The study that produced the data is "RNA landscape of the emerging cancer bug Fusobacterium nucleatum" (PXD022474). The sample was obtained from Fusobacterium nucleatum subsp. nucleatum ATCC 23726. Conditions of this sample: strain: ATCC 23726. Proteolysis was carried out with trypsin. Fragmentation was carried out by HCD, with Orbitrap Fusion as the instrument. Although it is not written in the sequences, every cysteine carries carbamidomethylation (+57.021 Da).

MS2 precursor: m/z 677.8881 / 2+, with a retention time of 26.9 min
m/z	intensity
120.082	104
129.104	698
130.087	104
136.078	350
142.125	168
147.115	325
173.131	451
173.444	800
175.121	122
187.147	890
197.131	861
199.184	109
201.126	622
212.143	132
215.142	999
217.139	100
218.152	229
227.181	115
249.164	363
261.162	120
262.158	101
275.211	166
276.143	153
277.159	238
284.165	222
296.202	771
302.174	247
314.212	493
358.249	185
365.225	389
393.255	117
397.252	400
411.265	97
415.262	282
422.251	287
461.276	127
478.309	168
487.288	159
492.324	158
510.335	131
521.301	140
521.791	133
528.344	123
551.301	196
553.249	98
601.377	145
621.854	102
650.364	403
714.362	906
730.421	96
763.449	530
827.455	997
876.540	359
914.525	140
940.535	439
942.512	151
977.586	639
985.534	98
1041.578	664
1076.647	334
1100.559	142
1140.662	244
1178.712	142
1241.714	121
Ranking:
- ITVTLIYEM[Oxidation]KK (prob. 0.99)
Modified residues: oxidation on M9; Elemental formula: C62H107N13O18S; Backbone bonds with an ion: 10 of 10; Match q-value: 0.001; Protein: Acetyl-CoA C-acetyltransferase (atoB, D5RE94); Organism: Fusobacterium nucleatum; Residues whose order the peaks leave open: none
Peak assignments:
120.082	104	none
129.104	698	y1-H2O
130.087	104	y1-NH3
136.078	350	Y immonium
142.125	168	none
147.115	325	y1
173.131	451	int(TV-CO)
173.444	800	none
175.121	122	none
187.147	890	a2
197.131	861	b2-H2O
199.184	109	int(LI-CO)
201.126	622	int(TV)
212.143	132	none
215.142	999	b2
217.139	100	none
218.152	229	none
227.181	115	int(LI)
249.164	363	int(IY-CO)
261.162	120	none
262.158	101	none
275.211	166	y2
276.143	153	int(M[Oxidation]K)
277.159	238	int(IY)
284.165	222	int(TVT-H2O)
296.202	771	b3-H2O
302.174	247	int(TVT)
314.212	493	b3
358.249	185	y3-CH4SO
365.225	389	none
393.255	117	none
397.252	400	b4-H2O
411.265	97	none
415.262	282	b4
422.251	287	y3
461.276	127	none
478.309	168	none
487.288	159	none
492.324	158	none
510.335	131	b5-H2O
521.301	140	y8^2+
521.791	133	none
528.344	123	b5
551.301	196	y4
553.249	98	none
601.377	145	none
621.854	102	none
650.364	403	y5-CH4SO
714.362	906	y5
730.421	96	none
763.449	530	y6-CH4SO
827.455	997	y6
876.540	359	none
914.525	140	none
940.535	439	y7
942.512	151	none
977.586	639	y8-CH4SO
985.534	98	none
1041.578	664	y8
1076.647	334	y9-CH4SO
1100.559	142	none
1140.662	244	y9
1178.712	142	none
1241.714	121	y10